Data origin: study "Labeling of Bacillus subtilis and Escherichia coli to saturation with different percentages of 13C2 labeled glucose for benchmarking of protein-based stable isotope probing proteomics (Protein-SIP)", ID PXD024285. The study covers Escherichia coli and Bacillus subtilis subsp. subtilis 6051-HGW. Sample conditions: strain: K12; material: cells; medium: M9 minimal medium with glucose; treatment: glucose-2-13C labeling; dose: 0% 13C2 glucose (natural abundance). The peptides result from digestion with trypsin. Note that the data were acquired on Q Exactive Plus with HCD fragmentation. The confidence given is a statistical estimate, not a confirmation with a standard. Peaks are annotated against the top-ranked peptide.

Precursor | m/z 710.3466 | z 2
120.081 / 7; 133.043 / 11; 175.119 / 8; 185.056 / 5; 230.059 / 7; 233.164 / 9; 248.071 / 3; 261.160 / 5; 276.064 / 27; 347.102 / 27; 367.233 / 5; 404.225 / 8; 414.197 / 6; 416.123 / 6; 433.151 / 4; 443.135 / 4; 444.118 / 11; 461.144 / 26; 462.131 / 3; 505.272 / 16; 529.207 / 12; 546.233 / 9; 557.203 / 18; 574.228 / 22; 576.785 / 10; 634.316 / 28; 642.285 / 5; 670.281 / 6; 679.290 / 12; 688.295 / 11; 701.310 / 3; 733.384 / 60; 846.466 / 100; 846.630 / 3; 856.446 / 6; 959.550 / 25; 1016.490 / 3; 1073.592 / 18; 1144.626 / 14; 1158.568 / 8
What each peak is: 175.119 [y1]; 404.225 [y4]; 505.272 [y5]; 634.316 [y6]; 733.384 [y7]; 846.466 [y8]; 959.550 [y9]; 1073.592 [y10]; 1144.626 [y11]; 276.064 [b2]; 347.102 [b3]; 461.144 [b4]; 574.228 [b5]; 443.135 [b4-H2O]; 444.118 [b4-NH3]; 557.203 [b5-NH3]; 670.281 [b6-NH3]; 133.043 [a1]; 248.071 [a2]; 433.151 [a4]; 546.233 [a5]; 414.197 [internal DANI]
Ranked matches:
1. C(cam)DANIIVETASAR - 0.99
Modifications: carbamidomethylation on C1; Calculated monoisotopic mass: 1418.6824 Da; Precursor error: -2.6 ppm; Cleavages seen: 9 of 12; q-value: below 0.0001; From protein: Glutamate synthase [NADPH] large chain (gltB, P09831); Protein's organism: Escherichia coli; Neutral mass: 1418.679 Da; Residues whose order the peaks leave open: C1-D2, A10-A12